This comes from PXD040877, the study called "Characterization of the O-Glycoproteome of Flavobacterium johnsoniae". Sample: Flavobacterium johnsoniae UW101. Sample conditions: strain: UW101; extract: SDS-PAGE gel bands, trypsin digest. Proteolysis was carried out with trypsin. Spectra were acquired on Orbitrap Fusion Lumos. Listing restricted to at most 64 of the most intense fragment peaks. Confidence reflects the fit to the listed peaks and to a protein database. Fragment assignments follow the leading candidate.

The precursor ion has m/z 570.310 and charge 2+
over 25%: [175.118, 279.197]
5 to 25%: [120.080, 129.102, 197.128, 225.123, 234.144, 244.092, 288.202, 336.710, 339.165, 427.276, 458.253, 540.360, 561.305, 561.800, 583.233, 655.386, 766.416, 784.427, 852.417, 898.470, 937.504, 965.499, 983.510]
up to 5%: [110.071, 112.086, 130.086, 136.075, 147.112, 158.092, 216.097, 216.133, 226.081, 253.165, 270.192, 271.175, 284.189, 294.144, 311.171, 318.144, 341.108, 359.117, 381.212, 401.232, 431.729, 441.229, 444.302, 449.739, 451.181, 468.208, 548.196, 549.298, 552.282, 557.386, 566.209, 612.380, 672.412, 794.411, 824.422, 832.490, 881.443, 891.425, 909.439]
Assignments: [(112.086, "immonium R-NH3"), (158.092, "y1-NH3"), (175.118, "y1"), (197.128, "a2"), (216.097, "internal NE-CO"), (225.123, "b2"), (226.081, "internal NE-H2O"), (244.092, "internal NE"), (270.192, "y2-H2O"), (271.175, "y2-NH3"), (279.197, "y4++"), (288.202, "y2"), (311.171, "a3"), (336.710, "y5++"), (339.165, "b3"), (341.108, "internal NED-H2O"), (359.117, "internal NED"), (401.232, "y6++"), (427.276, "y3-NH3"), (444.302, "y3"), (449.739, "y7-NH3++"), (451.181, "b4-NH3"), (458.253, "y7++"), (468.208, "b4"), (540.360, "y4-NH3"), (557.386, "y4"), (561.305, "precursor-H2O++"), (561.800, "precursor-NH3++"), (566.209, "b5-NH3"), (583.233, "b5"), (655.386, "y5-NH3"), (672.412, "y5"), (784.427, "y6-NH3"), (824.422, "a7"), (852.417, "b7"), (898.470, "y7-NH3"), (937.504, "a8"), (965.499, "b8")]
ID: [Gln->pyro-Glu]-QLNEDLRIR (prob. 0.99)
PTMs: cyclisation to pyroglutamate on the N-terminus | Theoretical neutral mass: 1138.6095 Da | Cleavages seen: 7 of 8 | Protein: Porin (Fjoh_1779, A5FJ03) | Location: 260-268